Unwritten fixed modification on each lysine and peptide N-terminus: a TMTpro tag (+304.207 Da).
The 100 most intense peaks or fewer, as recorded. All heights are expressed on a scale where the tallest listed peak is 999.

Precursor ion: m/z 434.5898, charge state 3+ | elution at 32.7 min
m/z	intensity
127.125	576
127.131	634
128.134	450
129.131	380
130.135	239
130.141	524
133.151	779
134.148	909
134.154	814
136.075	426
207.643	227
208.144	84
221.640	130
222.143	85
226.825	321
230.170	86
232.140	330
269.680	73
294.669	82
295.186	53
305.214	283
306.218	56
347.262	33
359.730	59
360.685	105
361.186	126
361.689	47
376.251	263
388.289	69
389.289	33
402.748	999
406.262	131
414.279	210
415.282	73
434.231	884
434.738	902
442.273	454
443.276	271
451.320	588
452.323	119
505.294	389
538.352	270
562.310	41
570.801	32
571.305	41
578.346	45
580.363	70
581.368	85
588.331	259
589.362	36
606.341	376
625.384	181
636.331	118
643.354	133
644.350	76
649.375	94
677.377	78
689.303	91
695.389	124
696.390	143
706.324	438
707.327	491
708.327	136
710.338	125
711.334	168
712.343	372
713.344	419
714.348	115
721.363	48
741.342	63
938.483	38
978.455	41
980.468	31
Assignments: 127.13: reporter ion | 127.13: reporter ion | 128.13: reporter ion | 129.13: reporter ion | 130.14: reporter ion | 130.14: reporter ion | 133.15: reporter ion | 134.15: reporter ion | 134.15: reporter ion | 269.68: y2^2 | 305.21: whole tag | 306.22: whole tag iso1 | 376.25: b1 | 451.32: y1 | 452.32: y1 iso1 | 505.29: b2 | 538.35: y2 | 578.35: a3 | 588.33: b3-18 | 606.34: b3 | 625.38: y3 | 677.38: b4
Candidates:
1. AETASSK, 98%
Modified residues: only the fixed ones | Molecular formula: C43[13C]14H98N10[15N]4O19 | Monoisotopic mass: 1300.7484 Da | Error: -0.6 ppm | Explained intensity: 46% | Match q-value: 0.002 | From protein: Aspartate--tRNA(Asp/Asn) ligase (aspS, Q6MI59) | Residues: 99-105 | Taxon: Bdellovibrio bacteriovorus | Order taken from the database: none

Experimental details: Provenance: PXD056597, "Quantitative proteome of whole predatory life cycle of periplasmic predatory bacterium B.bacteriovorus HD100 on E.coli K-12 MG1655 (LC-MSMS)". The sample material stems from Bdellovibrio bacteriovorus HD100. Sample details: strain: HD100 and K-12 MG1655; material: cell pellet; genotype: wild type; medium: Ca/HEPES buffer. The digesting enzyme was trypsin. Instrument for these spectra: Orbitrap Fusion Lumos.